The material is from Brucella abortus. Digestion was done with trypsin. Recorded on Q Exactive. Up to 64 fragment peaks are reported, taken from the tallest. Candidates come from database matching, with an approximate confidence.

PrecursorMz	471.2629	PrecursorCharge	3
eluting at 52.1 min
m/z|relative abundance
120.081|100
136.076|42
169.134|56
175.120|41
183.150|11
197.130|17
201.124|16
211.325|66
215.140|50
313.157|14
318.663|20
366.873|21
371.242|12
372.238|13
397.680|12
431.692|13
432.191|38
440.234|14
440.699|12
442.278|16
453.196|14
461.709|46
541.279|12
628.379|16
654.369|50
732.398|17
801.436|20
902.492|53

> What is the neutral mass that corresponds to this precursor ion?
Multiplying (m/z − 1.00728) by 3 gives a neutral mass of 1410.767 Da.

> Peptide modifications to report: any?
No modification to report.

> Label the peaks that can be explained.
m/z 120.081: Imm-F
m/z 169.134: internal PV-CO
m/z 902.492: y8
m/z 215.140: a2
m/z 654.369: y6
m/z 175.120: y1
m/z 366.873: y10³⁺
m/z 801.436: y7
m/z 197.130: internal PV
m/z 201.124: internal VT
m/z 440.234: y4
m/z 541.279: y5

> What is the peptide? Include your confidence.
ELAPVTFITHGAR, probability 99%